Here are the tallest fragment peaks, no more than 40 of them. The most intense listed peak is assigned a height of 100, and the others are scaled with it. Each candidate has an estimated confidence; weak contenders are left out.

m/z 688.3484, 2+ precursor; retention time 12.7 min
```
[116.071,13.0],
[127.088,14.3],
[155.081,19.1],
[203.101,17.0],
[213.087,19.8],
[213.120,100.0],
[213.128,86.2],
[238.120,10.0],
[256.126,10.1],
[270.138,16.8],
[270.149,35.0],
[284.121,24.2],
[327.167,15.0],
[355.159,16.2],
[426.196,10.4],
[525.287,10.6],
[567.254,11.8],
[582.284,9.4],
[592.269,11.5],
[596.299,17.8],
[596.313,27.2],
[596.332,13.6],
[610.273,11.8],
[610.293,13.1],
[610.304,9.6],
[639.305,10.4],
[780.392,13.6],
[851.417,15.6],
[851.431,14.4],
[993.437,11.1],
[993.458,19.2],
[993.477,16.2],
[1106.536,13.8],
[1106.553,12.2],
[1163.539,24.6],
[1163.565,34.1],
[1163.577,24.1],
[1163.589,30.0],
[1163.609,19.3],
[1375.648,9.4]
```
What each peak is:
y1: 116.071
y2: 213.120
y3: 270.149
int(AGPT): 327.167
b7: 582.284
y7: 596.299
b9: 780.392
y10: 851.431
b13: 1106.553
b14: 1163.565
Proposed peptide: AVPDAAGPTPSAAGPP (highly likely)
Modified residues: none
Chemical formula: C60H94N16O21
Calculated mass: 1374.6779 Da
Backbone bonds with an ion: 6 of 15
Protein: Alpha-2-HS-glycoprotein (AHSG, P12763)
Position in protein: 272-287
Protein's organism: Bos taurus

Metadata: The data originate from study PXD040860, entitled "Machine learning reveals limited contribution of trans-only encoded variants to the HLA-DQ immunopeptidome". The sample comes from Homo sapiens. Recorded for this sample: run type: fraction series; strain: IHW09090; material: HLA-homozygous B lymphoblastoid cells; medium: RPMI with 15% fetal bovine serum and sodium pyruvate; extract: HLA-DQ-bound peptides (SPVL3 antibody affinity eluate); fraction: RP-HPLC fraction 18. Digestion enzyme: none used. Spectra from TripleTOF 5600.